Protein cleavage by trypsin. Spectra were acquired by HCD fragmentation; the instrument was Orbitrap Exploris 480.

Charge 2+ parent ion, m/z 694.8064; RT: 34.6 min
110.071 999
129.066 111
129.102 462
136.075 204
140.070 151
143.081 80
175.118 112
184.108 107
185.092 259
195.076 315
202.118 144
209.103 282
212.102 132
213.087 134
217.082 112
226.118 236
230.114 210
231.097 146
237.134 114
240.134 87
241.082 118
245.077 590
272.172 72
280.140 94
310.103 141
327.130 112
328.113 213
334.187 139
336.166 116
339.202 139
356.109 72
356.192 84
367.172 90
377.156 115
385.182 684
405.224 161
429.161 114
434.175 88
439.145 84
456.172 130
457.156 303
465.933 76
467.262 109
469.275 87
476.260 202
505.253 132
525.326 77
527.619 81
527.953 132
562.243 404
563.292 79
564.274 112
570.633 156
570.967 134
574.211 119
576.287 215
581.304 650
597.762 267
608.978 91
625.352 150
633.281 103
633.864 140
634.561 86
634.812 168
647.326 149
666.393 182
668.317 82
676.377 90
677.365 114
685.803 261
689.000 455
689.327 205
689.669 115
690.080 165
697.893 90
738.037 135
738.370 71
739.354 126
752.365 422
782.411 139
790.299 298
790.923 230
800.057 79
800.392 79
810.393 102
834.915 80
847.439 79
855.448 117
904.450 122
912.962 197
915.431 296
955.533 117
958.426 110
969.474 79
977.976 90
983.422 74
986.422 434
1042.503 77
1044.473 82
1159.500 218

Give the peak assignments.
y4 at 385.18, y6 +PV at 581.30, y8 +GN at 752.37, y9 +Y at 915.43, y10 +E at 1044.47, y11 +D at 1159.50, b2 +QT at 230.11, y4-H2O at 367.17, y6-H2O at 563.29, b2-H2O at 212.10, b2-NH3 at 213.09, b3-H2O at 327.13, b3-NH3 at 328.11, b4-H2O at 456.17, b4-NH3 at 457.16, b7-H2O at 790.30, b9-H2O at 986.42, b10-H2O^2 at 562.24, b11-H2O^2 at 597.76, b12-H2O^2 at 633.28, a2 at 202.12, parent-H2O^2 at 685.80, internal HAA at 280.14, internal PVH at 334.19, internal PVHA at 405.22, internal PVHAA at 476.26, imm. H at 110.07, imm. Y at 136.08

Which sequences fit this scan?
  QTDEYGNPVHAAS (prob. 0.99)

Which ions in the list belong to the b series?
b2.